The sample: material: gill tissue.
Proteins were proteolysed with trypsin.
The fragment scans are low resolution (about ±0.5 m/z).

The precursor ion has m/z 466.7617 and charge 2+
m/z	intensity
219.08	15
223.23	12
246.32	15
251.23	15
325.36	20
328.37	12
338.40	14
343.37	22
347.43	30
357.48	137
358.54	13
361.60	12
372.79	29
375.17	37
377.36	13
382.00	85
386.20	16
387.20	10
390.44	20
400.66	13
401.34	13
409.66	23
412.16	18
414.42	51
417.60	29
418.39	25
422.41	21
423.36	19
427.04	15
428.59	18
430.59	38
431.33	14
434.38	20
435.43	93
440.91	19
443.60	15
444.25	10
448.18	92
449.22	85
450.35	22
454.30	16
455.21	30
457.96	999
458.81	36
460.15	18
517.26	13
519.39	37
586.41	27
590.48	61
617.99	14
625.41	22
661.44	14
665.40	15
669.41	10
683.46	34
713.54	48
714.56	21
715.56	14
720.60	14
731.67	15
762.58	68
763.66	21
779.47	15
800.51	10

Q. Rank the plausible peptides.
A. VATAATATAR (confidence 99%)

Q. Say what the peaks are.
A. 343.37 -> b4, 347.43 -> y3, 382.00 -> y8(2+), 414.42 -> b5, 418.39 -> y4, 457.96 -> prec-18(2+), 519.39 -> y5, 586.41 -> b7, 590.48 -> y6, 762.58 -> y8, 763.66 -> y8 isotope

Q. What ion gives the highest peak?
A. m/z 457.96 corresponds to prec-18(2+), i.e. the whole peptide after loss of water.

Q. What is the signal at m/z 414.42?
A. Assignment for m/z 414.42: b5, i.e. the first 5 residues (VATAA), charge 1+.

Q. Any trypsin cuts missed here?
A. Missed sites: 0.

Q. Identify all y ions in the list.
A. y3, y4, y5, y6 and y8.